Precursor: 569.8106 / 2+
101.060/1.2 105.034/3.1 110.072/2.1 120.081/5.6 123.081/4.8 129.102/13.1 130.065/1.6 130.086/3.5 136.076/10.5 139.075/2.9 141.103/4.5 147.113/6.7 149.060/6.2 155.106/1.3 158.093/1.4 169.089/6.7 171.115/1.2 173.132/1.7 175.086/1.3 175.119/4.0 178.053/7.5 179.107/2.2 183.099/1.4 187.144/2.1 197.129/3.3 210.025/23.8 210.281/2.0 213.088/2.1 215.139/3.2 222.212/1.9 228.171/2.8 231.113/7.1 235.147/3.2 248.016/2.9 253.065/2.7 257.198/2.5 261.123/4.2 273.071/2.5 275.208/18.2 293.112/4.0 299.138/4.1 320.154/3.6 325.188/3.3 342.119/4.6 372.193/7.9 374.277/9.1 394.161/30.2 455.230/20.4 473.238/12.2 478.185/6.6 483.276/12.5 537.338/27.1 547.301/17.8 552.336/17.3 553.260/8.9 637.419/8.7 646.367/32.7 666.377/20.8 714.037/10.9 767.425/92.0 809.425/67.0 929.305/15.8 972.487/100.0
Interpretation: [-17.0265]-QFLTEYVKK, probability 99%
Theoretical neutral mass: 1137.6070 Da
Intensity explained: 40%
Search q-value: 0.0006
Residues the ladder does not order: Q1-L3
Annotation: 120.081 is immonium F, 129.102 is y1-H2O, 130.086 is y1-NH3, 136.076 is immonium Y, 147.113 is y1, 231.113 is a2, 257.198 is y2-H2O, 275.208 is y2, 372.193 is b3, 374.277 is y3, 394.161 is int. TEY, 455.230 is b4-H2O, 473.238 is b4, 537.338 is y4, 666.377 is y5, 767.425 is y6

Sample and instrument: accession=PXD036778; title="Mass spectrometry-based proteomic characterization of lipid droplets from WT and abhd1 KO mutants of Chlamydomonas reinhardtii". The sample is from Chlamydomonas reinhardtii. Sample details: material: isolated lipid droplets; treatment: nitrogen starvation; genotype: abhd1-2 knockout. The protease used was trypsin. Measured on Q Exactive HF.